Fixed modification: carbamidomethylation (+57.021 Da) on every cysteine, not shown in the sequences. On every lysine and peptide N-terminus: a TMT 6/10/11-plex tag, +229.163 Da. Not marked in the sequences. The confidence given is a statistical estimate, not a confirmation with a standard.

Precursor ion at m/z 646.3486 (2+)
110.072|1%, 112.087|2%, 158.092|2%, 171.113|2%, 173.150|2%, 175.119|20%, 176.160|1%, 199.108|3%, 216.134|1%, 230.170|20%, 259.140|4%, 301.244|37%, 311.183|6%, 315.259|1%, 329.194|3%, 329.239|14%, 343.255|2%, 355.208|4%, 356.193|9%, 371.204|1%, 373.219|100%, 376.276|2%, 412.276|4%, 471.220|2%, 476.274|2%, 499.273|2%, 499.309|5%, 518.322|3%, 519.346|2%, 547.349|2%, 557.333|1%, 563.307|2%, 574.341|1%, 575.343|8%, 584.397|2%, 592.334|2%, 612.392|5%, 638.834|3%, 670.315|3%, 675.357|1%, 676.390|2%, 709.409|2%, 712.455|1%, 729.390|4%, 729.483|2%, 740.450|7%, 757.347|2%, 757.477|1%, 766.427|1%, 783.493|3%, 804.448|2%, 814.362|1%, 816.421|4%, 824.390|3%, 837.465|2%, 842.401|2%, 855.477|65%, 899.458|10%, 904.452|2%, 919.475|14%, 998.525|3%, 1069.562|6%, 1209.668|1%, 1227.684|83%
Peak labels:
y1 +R 175.119
y3 +PT 373.219
y6 +LQD 729.390
y7 +S 816.421
b1 +V 329.239
b2 +M(+15.99) 476.274
b3 +S 563.307
b4 +L 676.390
b5 +Q 804.448
b6 +D 919.475
y1-NH3 158.092
y2-NH3 259.140
y3-H2O 355.208
y3-NH3 356.193
y4-NH3 471.220
y8-CH4SO 899.458
b2-CH4SO 412.276
b3-CH4SO 499.309
b4-CH4SO 612.392
b5-CH4SO 740.450
b6-CH4SO 855.477
b7-H2O 998.525
a1 301.244
internal PT-CO 171.113
internal PT 199.108
immonium R-NH3 112.087
intact tag 230.170
Assignment: VM(+15.99)SLQDPTR (prob. 0.99)
Modifications: oxidation on M2
Formula: C51[13C]4H95N14[15N]O18S
Calculated monoisotopic mass: 1290.6805 Da
Precursor mass error: +1.7 ppm
Backbone bonds with an ion: 7 of 8
From protein: Tryptophan--tRNA ligase (trpS, P67592)
Order not shown by the fragments: P7-T8

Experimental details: Sample from Staphylococcus aureus. Sample conditions: tmt mix: ticagrelor doses and temperatures (2D thermal proteome profiling). The proteins were cleaved with trypsin. For these measurements the instrument was Q Exactive.